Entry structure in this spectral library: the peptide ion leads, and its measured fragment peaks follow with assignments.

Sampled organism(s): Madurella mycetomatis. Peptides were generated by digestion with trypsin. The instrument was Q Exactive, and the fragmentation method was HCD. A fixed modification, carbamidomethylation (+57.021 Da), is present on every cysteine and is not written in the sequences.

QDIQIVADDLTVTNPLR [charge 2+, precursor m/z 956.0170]
1) 1214.635 1.00 <y11+>
2) 1313.709 0.92 <y12+>
3) 244.094 0.50 <b2+>
4) 1143.605 0.48 <y10+>
5) 913.542 0.48 <y8+>
6) 1028.573 0.46 <y9+>
7) 357.178 0.45 <b3+>
8) 340.151 0.39 <b3-NH3+>
9) 1427.785 0.36 <y13+ iso1>
10) 467.226 0.33 <b4-H2O+>
11) 468.212 0.32 <b4-NH3+>
12) 226.082 0.31 <b2-H2O+>
13) 385.253 0.31 <y3+>
14) 312.154 0.30 <int DLT-H2O>
15) 1426.789 0.28 <y13+>
16) 242.149 0.27 <int IQ>
17) 485.232 0.24 <b4+>
18) 175.119 0.24 <y1+>
19) 800.460 0.24 <y7+>
20) 600.346 0.23 <y5+>
21) 339.167 0.20 <b3-H2O+>
22) 368.229 0.19 <y3-NH3+>
23) 330.165 0.19 <int DLT>
24) 169.097 0.18
25) 1327.678 0.18
26) 294.143 0.17
27) 201.123 0.17 <int TV>
28) 858.457 0.15
29) 581.294 0.14 <b5-NH3+>
30) 268.165 0.13
31) 618.513 0.13
32) 499.296 0.13 <y4+>
33) 298.140 0.12
34) 185.128 0.12
35) 436.039 0.12
36) 361.189 0.11
37) 400.494 0.11
38) 216.098 0.09 <a2+>
39) 250.343 0.09
40) 214.154 0.09 <int IQ-CO>
41) 178.042 0.08
42) 198.089 0.08
43) 140.915 0.07
Match probability: 0.99

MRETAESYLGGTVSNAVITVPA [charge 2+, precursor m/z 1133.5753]
1) 834.390 1.00 <b16++>
2) 1081.502 0.93 <b9+>
3) 187.108 0.90 <y2+>
4) 968.420 0.54 <b8+>
5) 273.119 0.54 <int SNA>
6) 718.316 0.51 <b6+>
7) 1195.529 0.42 <b11+>
8) 1395.639 0.33 <b13+>
9) 1138.511 0.31 <b10+>
10) 1053.499 0.31 <a9+>
11) 640.298 0.29
12) 2052.058 0.29
13) 372.187 0.29 <int VSNA>
14) 1278.561 0.28 <b12-H2O+>
15) 1367.680 0.27
16) 1296.571 0.26 <b12+>
17) 202.082 0.24 <int SN>
18) 2266.044 0.24
19) 1738.840 0.23
20) 1396.679 0.23
21) 825.883 0.23 <b16-NH3++>
22) 1767.833 0.23
23) 805.350 0.22 <b7+>
24) 675.331 0.22
25) 1483.702 0.22
26) 1054.483 0.21
27) 1667.759 0.21 <b16+>
28) 1297.602 0.20
29) 197.128 0.20 <int VP>
30) 1005.530 0.20
31) 648.800 0.20 <b12++>
32) 1596.749 0.18 <b15+>
33) 587.281 0.18
34) 384.184 0.17
35) 639.796 0.17 <b12-H2O++>
36) 408.980 0.15
37) 690.314 0.15
38) 357.747 0.13
39) 175.422 0.12
40) 213.989 0.11
41) 226.615 0.11
42) 146.034 0.09
43) 150.971 0.08
44) 155.359 0.08
Match probability: 0.99